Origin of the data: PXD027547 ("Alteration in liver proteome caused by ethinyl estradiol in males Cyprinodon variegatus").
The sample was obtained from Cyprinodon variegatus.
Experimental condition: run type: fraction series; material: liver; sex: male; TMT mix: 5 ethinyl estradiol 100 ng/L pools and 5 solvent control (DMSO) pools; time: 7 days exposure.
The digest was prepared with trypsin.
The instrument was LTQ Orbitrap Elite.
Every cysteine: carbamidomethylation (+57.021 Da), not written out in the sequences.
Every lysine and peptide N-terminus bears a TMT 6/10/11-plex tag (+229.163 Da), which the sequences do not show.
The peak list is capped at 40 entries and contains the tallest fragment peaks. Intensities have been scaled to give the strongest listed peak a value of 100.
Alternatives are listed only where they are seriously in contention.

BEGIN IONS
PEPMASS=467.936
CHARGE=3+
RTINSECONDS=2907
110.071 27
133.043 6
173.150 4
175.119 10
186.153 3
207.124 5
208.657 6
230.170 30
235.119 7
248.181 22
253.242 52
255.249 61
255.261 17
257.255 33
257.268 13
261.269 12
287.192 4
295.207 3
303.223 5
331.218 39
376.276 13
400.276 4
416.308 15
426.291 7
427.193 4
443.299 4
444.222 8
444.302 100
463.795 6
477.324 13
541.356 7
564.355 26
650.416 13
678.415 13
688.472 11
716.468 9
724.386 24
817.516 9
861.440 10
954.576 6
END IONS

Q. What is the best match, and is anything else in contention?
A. TIPHCSTK (confidence 99%)

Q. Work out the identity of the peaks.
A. 110.071: imm. H, 133.043: imm. C(cam), 207.124: PH-CO internal, 230.170: tag ion, 235.119: PH internal, 303.223: a1, 331.218: b1, 376.276: y1, 416.308: a2, 426.291: b2-H2O, 444.302: b2, 477.324: y2, 541.356: b3, 564.355: y3, 650.416: a4, 678.415: b4, 724.386: y4, 861.440: y5

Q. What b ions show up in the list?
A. b1, b2, b3 and b4.

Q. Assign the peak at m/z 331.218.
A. m/z 331.218 = b1; the first residue (T), charge 1+.